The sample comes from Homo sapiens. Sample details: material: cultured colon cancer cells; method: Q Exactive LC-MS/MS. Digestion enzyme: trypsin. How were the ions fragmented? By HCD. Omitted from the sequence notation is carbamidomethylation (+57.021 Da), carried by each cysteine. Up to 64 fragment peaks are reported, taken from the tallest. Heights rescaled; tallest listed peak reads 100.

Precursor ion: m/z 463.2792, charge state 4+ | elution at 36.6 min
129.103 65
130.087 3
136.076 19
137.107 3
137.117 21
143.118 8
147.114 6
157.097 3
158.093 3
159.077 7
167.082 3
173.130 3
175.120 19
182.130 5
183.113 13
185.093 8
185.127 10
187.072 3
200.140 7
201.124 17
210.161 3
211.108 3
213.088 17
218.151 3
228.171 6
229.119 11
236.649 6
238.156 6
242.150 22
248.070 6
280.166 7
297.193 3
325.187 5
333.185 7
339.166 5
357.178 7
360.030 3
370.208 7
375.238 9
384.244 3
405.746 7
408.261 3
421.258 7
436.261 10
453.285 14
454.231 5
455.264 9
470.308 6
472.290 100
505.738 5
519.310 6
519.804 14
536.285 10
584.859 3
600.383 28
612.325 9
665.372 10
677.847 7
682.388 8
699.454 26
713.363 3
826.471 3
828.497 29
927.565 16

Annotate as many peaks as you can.
* 129.103 = b2^2+
* 157.097 = internal PS-CO
* 158.093 = y1-NH3
* 167.082 = internal PS-H2O
* 173.130 = internal SI-CO
* 175.120 = y1
* 183.113 = internal SI-H2O
* 185.093 = internal PS
* 201.124 = internal SI
* 213.088 = internal PD
* 228.171 = internal KV
* 229.119 = internal DL
* 236.649 = y4^2+
* 242.150 = internal LQ
* 333.185 = b6-NH3^2+
* 357.178 = internal DLQ
* 375.238 = y3
* 405.746 = y7-H2O^2+
* 453.285 = b4-NH3
* 454.231 = internal PDLQ
* 455.264 = y4-NH3
* 470.308 = b4
* 472.290 = y4
* 519.310 = y9-H2O^2+
* 519.804 = y9-NH3^2+
* 584.859 = y10^2+
* 600.383 = y5
* 682.388 = b6
* 699.454 = y6
* 828.497 = y7
* 927.565 = y8

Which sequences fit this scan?
KKVNPDLQVEVKPSIR
Conf.: 0.99

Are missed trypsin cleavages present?
It contains 2, located after K1 and K2.

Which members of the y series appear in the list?
y1, y3, y4, y5, y6, y7, y8 and y10.

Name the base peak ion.
m/z 472.290 represents y4, namely the last 4 residues (PSIR), charge 1+.